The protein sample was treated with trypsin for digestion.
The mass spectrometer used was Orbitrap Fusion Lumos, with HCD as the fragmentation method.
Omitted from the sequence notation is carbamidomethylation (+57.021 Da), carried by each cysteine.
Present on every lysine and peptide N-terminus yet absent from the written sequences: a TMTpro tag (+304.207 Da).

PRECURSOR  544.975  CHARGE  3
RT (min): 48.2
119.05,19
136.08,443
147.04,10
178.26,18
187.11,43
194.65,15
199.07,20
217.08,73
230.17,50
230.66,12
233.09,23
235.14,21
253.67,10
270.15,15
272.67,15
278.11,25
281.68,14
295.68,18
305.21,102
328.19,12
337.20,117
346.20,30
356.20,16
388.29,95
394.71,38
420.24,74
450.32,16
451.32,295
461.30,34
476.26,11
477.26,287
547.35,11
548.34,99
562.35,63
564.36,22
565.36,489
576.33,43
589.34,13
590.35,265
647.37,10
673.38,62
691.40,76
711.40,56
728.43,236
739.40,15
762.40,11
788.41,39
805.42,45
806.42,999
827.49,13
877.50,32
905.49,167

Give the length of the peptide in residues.
9 residues long.

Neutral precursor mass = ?
Multiplying (m/z − 1.00728) by 3 gives a neutral mass of 1631.903 Da.

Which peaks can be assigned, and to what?
136.08 = imm Y | 199.07 = internal-TD-H2O | 217.08 = internal-TD | 278.11 = internal-YN | 305.21 = whole tag | 356.20 = y3-NH3++ | 420.24 = b1 | 451.32 = y1 | 477.26 = b2 | 547.35 = y2-H2O | 548.34 = y2-NH3 | 562.35 = a3 | 565.36 = y2 | 590.35 = b3 | 673.38 = b4-H2O | 691.40 = b4 | 711.40 = y3-NH3 | 728.43 = y3 | 788.41 = b5-H2O | 806.42 = b5 | 827.49 = y4 | 877.50 = a6 | 905.49 = b6

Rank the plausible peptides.
DGLTDVYNK [secure, 99%]

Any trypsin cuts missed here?
No, none.

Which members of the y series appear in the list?
y1, y2, y3 and y4.

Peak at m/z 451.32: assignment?
The annotation at m/z 451.32 is y1, which stands for the last residue (K), charge 1+.